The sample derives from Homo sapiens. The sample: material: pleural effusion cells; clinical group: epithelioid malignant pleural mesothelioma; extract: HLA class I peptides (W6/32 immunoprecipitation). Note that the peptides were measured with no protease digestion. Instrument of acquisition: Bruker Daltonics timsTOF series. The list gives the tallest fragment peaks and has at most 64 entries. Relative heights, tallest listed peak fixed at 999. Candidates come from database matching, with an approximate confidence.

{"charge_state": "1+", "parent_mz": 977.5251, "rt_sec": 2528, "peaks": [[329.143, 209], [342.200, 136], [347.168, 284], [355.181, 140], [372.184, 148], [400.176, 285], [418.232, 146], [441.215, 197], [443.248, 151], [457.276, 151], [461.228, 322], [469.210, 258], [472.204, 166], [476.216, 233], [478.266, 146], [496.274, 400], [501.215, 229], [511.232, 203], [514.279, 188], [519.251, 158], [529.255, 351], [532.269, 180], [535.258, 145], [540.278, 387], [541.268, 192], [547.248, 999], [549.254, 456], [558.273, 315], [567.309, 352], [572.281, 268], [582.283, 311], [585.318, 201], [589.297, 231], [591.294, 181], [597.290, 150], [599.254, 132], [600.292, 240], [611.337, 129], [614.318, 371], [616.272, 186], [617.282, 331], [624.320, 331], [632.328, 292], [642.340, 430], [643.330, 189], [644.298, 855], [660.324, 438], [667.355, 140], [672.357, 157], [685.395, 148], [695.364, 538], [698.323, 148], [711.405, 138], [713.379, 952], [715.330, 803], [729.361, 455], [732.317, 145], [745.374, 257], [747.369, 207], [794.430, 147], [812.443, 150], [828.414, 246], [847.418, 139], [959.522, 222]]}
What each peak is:
  342.200 b(3) +EVL
  443.248 b(4) +T
  514.279 b(5) +A
  585.318 b(6) +A
  642.340 b(7) +G
  713.379 b(8) +A
  812.443 b(9) +V
  496.274 b(5)-18
  567.309 b(6)-18
  695.364 b(8)-18
  794.430 b(9)-18
  959.522 precursor-18
Candidate sequences:
- EVLTAAGAVF | 0.99
Monoisotopic mass: 976.5229 Da
Error: -5.2 ppm
Bonds covered: 7 of 9
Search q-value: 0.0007
Protein's organism: Homo sapiens
Observed mass: 976.518 Da